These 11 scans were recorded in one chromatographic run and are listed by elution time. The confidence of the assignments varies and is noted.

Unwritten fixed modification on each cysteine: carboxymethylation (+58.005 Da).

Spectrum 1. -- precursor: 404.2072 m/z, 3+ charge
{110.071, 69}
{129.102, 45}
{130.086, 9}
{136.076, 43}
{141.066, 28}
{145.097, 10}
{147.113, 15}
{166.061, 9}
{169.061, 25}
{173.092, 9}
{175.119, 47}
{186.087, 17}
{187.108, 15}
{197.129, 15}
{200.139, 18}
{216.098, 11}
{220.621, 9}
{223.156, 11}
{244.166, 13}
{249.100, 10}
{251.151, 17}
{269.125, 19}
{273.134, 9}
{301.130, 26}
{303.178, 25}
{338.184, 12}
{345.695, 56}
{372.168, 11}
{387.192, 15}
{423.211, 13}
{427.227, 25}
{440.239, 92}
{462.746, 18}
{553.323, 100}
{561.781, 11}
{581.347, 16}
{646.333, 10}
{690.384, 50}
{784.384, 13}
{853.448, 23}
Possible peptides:
#1 ANTAYHLHQR: 0.99
Elemental formula: C52H79N19O15
Error: -0.4 ppm
Bond coverage: 8 of 9
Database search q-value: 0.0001
Interpreted peaks: {"110.071": "immonium H", "136.076": "immonium Y", "145.097": "internal TA-CO", "169.061": "b2-NH3", "173.092": "internal TA", "175.119": "y1", "186.087": "b2", "216.098": "internal NT", "220.621": "y3^2", "223.156": "internal HL-CO", "251.151": "internal HL", "269.125": "b3-H2O", "273.134": "internal YH-CO", "301.130": "internal YH", "303.178": "y2", "345.695": "y5^2", "372.168": "internal AYH", "423.211": "y3-NH3", "427.227": "y6^2", "440.239": "y3", "462.746": "y7^2", "553.323": "y4", "561.781": "y9-NH3^2", "690.384": "y5", "853.448": "y6"}

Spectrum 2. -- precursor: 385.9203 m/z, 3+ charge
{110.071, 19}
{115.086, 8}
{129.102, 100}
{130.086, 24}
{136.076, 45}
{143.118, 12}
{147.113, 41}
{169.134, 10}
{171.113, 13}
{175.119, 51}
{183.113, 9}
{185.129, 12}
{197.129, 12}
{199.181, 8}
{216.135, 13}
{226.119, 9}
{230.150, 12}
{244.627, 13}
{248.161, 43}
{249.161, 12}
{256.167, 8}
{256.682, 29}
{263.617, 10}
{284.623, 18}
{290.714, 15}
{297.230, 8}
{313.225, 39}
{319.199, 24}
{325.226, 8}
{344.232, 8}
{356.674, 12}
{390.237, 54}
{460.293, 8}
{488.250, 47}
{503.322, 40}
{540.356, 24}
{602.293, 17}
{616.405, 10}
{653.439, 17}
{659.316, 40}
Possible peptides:
#1 SKKPVIIAATK: 0.99
Elemental formula: C53H98N14O14
Error: +0.3 ppm
Bond coverage: 8 of 10
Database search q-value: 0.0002
Interpreted peaks: {"129.102": "y1-H2O", "130.086": "y1-NH3", "147.113": "y1", "216.135": "b2", "230.150": "y2-H2O", "248.161": "y2", "256.167": "internal IAA", "319.199": "y3", "325.226": "internal KPV", "344.232": "b3", "390.237": "y4", "503.322": "y5", "540.356": "b5", "616.405": "y6", "653.439": "b6"}

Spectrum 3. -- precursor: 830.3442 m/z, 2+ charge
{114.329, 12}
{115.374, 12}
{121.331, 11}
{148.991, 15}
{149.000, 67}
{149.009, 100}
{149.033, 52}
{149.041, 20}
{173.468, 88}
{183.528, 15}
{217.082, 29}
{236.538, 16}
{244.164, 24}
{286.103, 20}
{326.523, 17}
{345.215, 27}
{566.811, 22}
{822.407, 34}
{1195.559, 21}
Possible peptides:
#1 TDSCSSAQAQYDTPK: 0.90
Elemental formula: C66H102N18O30S
Error: +0.5 ppm
Bond coverage: 5 of 14
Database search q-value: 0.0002
Interpreted peaks: {"217.082": "b2", "244.164": "y2", "286.103": "b3-H2O", "345.215": "y3", "822.407": "y7", "1195.559": "y11"}

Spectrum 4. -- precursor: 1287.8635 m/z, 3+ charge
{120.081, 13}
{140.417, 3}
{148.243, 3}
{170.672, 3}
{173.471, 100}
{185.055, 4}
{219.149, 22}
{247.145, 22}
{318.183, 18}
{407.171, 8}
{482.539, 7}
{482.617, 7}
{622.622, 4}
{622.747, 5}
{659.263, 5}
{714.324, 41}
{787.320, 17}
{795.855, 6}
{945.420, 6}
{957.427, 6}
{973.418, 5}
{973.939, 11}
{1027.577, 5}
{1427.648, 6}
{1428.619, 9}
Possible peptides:
#1 FVAYNEEEEEEDCSLAGPNSYPGSTGAAVGAHDACR: 0.90
Elemental formula: C160H233N43O65S2
Error: -0.1 ppm
Bond coverage: 9 of 35
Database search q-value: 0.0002
Interpreted peaks: {"120.081": "immonium F", "219.149": "a2", "247.145": "b2", "318.183": "b3", "407.171": "y3", "659.263": "y5", "714.324": "y15^2", "787.320": "y7", "795.855": "y16^2", "957.427": "y9", "973.418": "y20^2", "1427.648": "y15"}

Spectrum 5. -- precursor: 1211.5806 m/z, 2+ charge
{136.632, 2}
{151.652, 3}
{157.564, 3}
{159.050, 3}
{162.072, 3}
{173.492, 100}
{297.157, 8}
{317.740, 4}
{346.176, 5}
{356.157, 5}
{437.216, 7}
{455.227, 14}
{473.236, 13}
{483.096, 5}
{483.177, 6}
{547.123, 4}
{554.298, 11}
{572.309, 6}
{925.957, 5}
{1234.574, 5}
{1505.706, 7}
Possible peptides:
#1 GVSASAVPFTPSSPLLSCSQEGSR: 0.60
Interpreted peaks: {"297.157": "b4-H2O", "346.176": "internal PFT", "455.227": "b6-H2O", "473.236": "b6", "554.298": "b7-H2O", "572.309": "b7", "1234.574": "y11", "1505.706": "y14"}

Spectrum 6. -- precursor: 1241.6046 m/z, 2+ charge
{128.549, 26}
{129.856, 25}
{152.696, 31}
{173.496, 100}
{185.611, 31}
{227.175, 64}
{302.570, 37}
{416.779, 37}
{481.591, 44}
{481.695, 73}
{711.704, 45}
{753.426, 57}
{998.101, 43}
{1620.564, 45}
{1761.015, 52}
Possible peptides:
#1 ILVSCNNQQDLQEWVEHLQK: 0.60
Interpreted peaks: {"227.175": "b2", "753.426": "y6"}

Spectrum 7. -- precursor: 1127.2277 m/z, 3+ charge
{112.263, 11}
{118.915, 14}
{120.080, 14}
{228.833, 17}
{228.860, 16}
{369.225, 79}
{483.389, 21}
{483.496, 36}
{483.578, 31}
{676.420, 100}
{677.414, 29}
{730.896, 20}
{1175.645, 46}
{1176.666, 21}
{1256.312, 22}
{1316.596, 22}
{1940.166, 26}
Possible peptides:
#1 LSYGAFTNQIFVSTSTDSPTSPTTEAPPLPPR: 0.60
Interpreted peaks: {"120.080": "immonium F", "369.225": "y3", "676.420": "y6", "730.896": "y14^2", "1175.645": "y11"}

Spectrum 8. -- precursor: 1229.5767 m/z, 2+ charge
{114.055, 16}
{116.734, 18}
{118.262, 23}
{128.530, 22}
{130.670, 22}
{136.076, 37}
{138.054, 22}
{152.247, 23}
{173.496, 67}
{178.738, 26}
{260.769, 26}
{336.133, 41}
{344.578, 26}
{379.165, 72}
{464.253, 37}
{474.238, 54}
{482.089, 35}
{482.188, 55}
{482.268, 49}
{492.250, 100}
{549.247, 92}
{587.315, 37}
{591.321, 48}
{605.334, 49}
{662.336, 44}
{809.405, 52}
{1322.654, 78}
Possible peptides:
#1 LSGAYLVDDSDPDTSLFINVCR: 0.90
Elemental formula: C106H164N26O39S
Error: +0.8 ppm
Bond coverage: 7 of 21
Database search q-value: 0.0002
Interpreted peaks: {"136.076": "immonium Y", "336.133": "y2", "379.165": "internal SGAY", "464.253": "a5", "474.238": "b5-H2O", "492.250": "b5", "549.247": "y4", "605.334": "b6", "662.336": "y5", "809.405": "y6", "1322.654": "y11"}

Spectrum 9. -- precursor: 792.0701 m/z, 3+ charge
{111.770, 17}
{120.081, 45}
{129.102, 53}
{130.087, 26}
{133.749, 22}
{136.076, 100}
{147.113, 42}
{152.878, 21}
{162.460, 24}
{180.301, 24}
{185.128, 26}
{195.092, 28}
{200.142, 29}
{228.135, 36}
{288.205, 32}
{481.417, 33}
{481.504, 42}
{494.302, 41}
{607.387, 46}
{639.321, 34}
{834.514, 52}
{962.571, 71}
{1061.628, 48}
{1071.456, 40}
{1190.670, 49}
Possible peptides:
#1 GKTM(ox)ADSSYNLEVQNILSFLK: 0.90
Elemental formula: C104H168N26O35S
Error: -0.1 ppm
Bond coverage: 8 of 20
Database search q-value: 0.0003
Interpreted peaks: {"120.081": "immonium F", "129.102": "y1-H2O", "130.087": "y1-NH3", "136.076": "immonium Y", "147.113": "y1", "200.142": "internal NL-CO", "228.135": "internal NL", "494.302": "y4", "607.387": "y5", "834.514": "y7", "962.571": "y8", "1061.628": "y9", "1071.456": "b10", "1190.670": "y10"}

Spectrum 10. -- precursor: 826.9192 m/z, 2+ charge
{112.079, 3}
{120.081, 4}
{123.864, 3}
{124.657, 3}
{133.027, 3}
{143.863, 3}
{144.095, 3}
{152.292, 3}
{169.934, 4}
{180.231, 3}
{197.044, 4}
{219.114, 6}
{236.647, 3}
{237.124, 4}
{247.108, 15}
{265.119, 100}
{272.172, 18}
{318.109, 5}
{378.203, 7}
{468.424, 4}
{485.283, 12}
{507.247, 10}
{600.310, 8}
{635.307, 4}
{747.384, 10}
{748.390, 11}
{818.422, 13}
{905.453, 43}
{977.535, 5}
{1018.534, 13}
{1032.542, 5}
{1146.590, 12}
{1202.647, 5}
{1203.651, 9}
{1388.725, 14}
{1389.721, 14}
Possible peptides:
#1 TYLEGECLELLRR: 0.90
Elemental formula: C71H117N19O24S
Error: -0.1 ppm
Bond coverage: 3 of 12
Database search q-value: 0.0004
Interpreted peaks: {"237.124": "a2", "247.108": "b2-H2O", "265.119": "b2", "378.203": "b3", "507.247": "b4", "1146.590": "y9", "1388.725": "y11", "1389.721": "y11 isotope"}

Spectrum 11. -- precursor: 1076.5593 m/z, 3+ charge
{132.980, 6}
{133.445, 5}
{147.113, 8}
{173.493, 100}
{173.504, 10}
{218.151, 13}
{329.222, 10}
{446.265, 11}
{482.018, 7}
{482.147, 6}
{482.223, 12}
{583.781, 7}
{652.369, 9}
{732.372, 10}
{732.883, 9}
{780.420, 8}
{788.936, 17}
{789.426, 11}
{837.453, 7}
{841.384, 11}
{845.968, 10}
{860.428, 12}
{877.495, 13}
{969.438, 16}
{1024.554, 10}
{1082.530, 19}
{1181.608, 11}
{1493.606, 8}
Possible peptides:
#1 KTVPPEPGAPVDFQLLTQQVIQCAYDIAK: 0.90
Elemental formula: C146H231N35O45S
Error: -0.7 ppm
Bond coverage: 12 of 28
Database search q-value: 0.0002
Interpreted peaks: {"147.113": "y1", "218.151": "y2", "329.222": "b3", "446.265": "y4", "652.369": "b6", "732.372": "b14^2", "780.420": "b15-NH3^2", "788.936": "b15^2", "789.426": "b8-NH3", "841.384": "y7", "877.495": "b9", "969.438": "y8", "1082.530": "y9", "1181.608": "y10"}

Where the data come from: This sample is of Homo sapiens origin. Sample conditions: material: immortalized podocytes, streptavidin pulldown; treatment: BioID bait Rac1; genotype: nucleotide-free mutant. Protein cleavage by trypsin. Note that the instrument was Orbitrap Fusion.